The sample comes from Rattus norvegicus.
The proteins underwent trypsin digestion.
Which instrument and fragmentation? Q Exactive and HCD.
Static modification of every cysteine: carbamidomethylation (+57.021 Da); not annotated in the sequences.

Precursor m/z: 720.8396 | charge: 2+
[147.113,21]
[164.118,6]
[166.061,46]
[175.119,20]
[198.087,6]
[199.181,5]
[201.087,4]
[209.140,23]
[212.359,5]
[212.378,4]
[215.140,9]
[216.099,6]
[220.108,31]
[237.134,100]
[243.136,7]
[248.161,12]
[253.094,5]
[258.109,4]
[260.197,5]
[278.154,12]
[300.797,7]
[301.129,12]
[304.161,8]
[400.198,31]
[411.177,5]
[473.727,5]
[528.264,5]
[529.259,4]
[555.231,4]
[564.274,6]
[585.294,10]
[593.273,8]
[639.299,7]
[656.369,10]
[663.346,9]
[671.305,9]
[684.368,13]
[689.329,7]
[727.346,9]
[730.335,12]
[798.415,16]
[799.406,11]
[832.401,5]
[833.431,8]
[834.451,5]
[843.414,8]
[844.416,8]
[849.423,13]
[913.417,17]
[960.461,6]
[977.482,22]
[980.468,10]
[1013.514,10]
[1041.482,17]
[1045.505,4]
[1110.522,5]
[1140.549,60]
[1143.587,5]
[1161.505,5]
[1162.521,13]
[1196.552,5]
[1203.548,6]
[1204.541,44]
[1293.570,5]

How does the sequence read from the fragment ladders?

The precursor at m/z 720.8396 with charge 2+ has a neutral mass of 1439.665 Da.

The y ions, taken from the C-terminus, build up from water plus a proton (19.018):
y1 175.119: +156.101 = R
y2 304.161: +129.042 = E
y4 564.274: +260.113 = a gap consistent with L/I + M(+15.99), or P + Y
y5 727.346: +163.072 = Y
y6 913.417: +186.071 = W
y7 1041.482: +128.065 = Q
y8 1204.541: +163.059 = Y
Gap from the last y ion to MH+: 236.13 = a gap consistent with H + V

We read the b series from the N-terminus, starting from a proton (1.007):
b2 237.134: +236.127 = a gap consistent with H + V
b3 400.198: +163.064 = Y
b4 528.264: +128.066 = Q

Result: <236.127>YQWY<260.113>ER, incomplete where a mass is shown.

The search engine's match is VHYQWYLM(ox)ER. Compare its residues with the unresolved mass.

236.127: VH, 236.127 by calculation
260.113: LM(ox), 260.119 by calculation
Whole peptide: calculated 1439.666 Da, measured 1439.665.

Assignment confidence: very high, 99%
Interpreted peaks: 175.119 is y1 | 209.140 is a2 | 237.134 is b2 | 304.161 is y2 | 400.198 is b3 | 528.264 is b4 | 564.274 is y4 | 663.346 is y5-64 | 671.305 is y9^2 | 727.346 is y5 | 849.423 is y6-64 | 913.417 is y6 | 977.482 is y7-64 | 1041.482 is y7 | 1140.549 is y8-64 | 1204.541 is y8
Apparently also in the isolation window: ERVEAVNM(ox)AEGIIHDTETK (3+), giving 147.113 is y1 | 248.161 is y2 | 593.273 is y5 | 684.368 is b6 | 730.335 is y6 | 798.415 is b7 | 843.414 is y7